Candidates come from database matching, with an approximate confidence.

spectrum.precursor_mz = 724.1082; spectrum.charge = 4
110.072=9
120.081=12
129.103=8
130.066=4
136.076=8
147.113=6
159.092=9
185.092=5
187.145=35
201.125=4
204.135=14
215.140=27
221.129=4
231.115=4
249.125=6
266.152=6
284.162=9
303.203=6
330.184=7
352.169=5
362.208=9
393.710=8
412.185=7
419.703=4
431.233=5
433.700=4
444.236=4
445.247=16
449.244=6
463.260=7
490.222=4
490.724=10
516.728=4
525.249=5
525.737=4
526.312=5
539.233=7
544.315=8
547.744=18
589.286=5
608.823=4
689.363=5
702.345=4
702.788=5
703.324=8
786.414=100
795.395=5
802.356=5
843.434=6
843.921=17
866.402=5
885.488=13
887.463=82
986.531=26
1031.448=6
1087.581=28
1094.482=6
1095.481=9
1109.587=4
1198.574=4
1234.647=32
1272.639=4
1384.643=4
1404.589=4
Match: TGHGHVNYNNIPSVMYSHPEVAWVGK - 0.98
PTMs: none | Elemental formula: C130H189N37O37S | Bonds covered: 15 of 25 | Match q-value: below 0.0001 | From protein: Dihydrolipoyl dehydrogenase, mitochondrial (LPD1, P09624) | Residues: 370-395 | Measured neutral mass: 2892.404 Da | Order not fixed by the main ion series: T1-H5, S13-V14, S17-H18, P19-W23
Peaks accounted for:
547.744 b10^2
843.921 y15^2
204.135 y2
885.488 y8
490.724 b9^2
284.162 int. PSV
110.072 Imm-H
159.092 Imm-W
703.324 b7
136.076 Imm-Y
129.103 y1-H2O
539.233 b10-NH3^2
303.203 y3
147.113 y1
1094.482 b10
266.152 int. PSV-H2O
795.395 y14^2
589.286 b6
866.402 b8
352.169 b7^2
433.700 b8^2
1272.639 y11
490.222 b5
1109.587 y10
702.345 y12^2

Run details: The sample derives from Saccharomyces cerevisiae. Recorded for this sample: material: mitochondria; genotype: fmp40 deletion; method: Orbitrap Exploris 480, DDA positive mode. Proteins were cut into peptides with trypsin. Fragmentation was done with HCD.